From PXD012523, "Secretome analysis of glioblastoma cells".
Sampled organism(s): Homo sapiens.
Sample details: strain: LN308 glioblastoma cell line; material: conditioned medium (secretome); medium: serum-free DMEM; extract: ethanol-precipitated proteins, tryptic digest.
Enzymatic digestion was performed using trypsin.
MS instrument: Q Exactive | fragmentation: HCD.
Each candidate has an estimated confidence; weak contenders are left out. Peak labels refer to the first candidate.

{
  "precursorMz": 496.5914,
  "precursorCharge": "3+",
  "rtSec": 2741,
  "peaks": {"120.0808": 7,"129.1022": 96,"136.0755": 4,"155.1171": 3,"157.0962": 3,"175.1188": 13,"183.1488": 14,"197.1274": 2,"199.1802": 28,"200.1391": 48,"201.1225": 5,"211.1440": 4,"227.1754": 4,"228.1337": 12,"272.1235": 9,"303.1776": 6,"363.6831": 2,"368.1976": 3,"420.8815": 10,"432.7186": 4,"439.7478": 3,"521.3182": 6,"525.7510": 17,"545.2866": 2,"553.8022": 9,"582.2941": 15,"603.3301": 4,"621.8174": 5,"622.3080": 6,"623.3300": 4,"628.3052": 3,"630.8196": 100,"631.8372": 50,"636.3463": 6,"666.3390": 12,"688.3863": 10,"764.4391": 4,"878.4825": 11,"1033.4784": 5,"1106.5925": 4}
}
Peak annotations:
y1 +R 175.1188
y3 +GA 303.1776
y6^2 +FRE 368.1976
y7^2 +E 432.7186
y9^2 +GE 525.7510
y10^2 +L 582.2941
y11^2 +P 630.8196
y11^3 420.8815
y12^2 +A 666.3390
b1 +(+57.02)-V 157.0962
b2 +A 228.1337
y9-NH3 1033.4784
y11-NH3^2 622.3080
a1 129.1022
a2 200.1391
int(PL-CO) 183.1488
int(PL) 211.1440
imm(F) 120.0808
Leading candidate: (+57.02)-VAPLGEEFREGAR, highly likely, 85%
Modified residues: carbamidomethylation on the N-terminus
Monoisotopic mass: 1486.7528 Da
Error: -0.3 ppm
Backbone bonds with an ion: 8 of 12
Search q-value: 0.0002
Source protein: Apolipoprotein A-I (APOA1, P15497)
Position in protein: 142-154
Organism: Bos taurus